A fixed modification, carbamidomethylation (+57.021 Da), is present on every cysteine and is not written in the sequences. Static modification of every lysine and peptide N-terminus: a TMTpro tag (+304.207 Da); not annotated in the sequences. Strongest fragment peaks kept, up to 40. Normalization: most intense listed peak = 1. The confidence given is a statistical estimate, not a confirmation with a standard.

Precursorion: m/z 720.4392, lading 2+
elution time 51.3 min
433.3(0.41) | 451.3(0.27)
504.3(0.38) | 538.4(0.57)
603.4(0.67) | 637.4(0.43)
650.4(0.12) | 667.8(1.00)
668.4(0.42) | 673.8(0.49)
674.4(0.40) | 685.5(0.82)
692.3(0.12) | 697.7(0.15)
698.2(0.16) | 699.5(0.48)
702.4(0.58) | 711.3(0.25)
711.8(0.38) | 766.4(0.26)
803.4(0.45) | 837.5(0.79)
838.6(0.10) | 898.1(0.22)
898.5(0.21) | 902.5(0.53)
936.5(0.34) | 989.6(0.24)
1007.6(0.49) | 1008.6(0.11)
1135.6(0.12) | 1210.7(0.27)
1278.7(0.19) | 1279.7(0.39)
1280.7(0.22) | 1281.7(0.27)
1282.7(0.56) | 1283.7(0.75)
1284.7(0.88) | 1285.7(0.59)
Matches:
  QAVAEVSK 0.99
Modified residues: only the fixed ones
Calculated monoisotopic mass: 1438.8641 Da
Explained intensity: 42%
Bonds covered: 7 of 7
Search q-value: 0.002
Organism: Streptomyces formicae
Residues whose order the peaks leave open: none
What each peak is: 451.3 y1+; 538.4 y2+; 637.4 y3+; 766.4 y4+; 837.5 y5+; 936.5 y6+; 1007.6 y7+; 433.3 b1+; 504.3 b2+; 603.4 b3+; 674.4 b4+; 803.4 b5+; 902.5 b6+; 989.6 b7+; 711.3 precursor-H2O++; 838.6 y5+ 13C; 1008.6 y7+ 13C

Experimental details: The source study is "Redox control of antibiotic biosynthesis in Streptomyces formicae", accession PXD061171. Source organism: Streptomyces formicae. Experimental condition: material: whole-cell biomass; medium: SFM agar; time: 5 days growth. Proteins were cut into peptides with trypsin. Instrument: Orbitrap Eclipse (fragmentation by CID). Low-resolution MS/MS; allow 0.5 m/z on fragment masses.